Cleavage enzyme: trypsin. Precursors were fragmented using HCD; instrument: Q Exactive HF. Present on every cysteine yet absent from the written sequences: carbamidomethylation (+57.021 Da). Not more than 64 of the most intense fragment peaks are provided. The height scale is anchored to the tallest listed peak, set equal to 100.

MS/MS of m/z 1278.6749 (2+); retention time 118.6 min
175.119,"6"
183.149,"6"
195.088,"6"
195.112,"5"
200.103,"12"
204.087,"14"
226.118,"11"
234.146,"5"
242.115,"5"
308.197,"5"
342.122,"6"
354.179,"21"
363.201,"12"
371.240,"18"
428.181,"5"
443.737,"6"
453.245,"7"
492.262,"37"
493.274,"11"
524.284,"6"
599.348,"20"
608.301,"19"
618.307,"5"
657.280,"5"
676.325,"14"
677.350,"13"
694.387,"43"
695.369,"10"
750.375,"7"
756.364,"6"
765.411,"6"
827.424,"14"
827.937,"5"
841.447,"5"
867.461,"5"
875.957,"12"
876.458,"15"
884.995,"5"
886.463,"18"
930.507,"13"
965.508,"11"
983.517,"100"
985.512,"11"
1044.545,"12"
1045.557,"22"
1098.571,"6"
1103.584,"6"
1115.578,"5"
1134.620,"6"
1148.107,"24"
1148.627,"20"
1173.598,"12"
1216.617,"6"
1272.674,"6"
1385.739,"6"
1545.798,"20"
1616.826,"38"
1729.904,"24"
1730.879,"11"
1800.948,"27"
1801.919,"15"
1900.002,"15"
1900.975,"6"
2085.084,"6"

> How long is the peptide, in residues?
Residue count: 24.

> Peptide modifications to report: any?
Nope.

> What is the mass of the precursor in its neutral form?
Computed: 2555.335 Da. Method: (m/z − 1.00728) × 2.

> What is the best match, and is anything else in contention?
TSDPAGQVAIACLVQGFFPPEPVR (good)

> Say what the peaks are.
175.119,y1
226.118,internal PAG
354.179,internal PAGQ
371.240,y3
453.245,internal PAGQV
524.284,internal PAGQVA
657.280,b7
677.350,y6-NH3
694.387,y6
756.364,b8
841.447,y7
1045.557,y9
1173.598,y10
1272.674,y11
1385.739,y12
1545.798,y13
1616.826,y14
1729.904,y15
1800.948,y16
1900.002,y17
2085.084,y19

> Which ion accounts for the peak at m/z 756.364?
You are looking at b8 at m/z 756.364, which corresponds to the first 8 residues (TSDPAGQV), charge 1+.

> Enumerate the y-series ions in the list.
y1, y3, y6, y7, y9, y10, y11, y12, y13, y14, y15, y16, y17 and y19.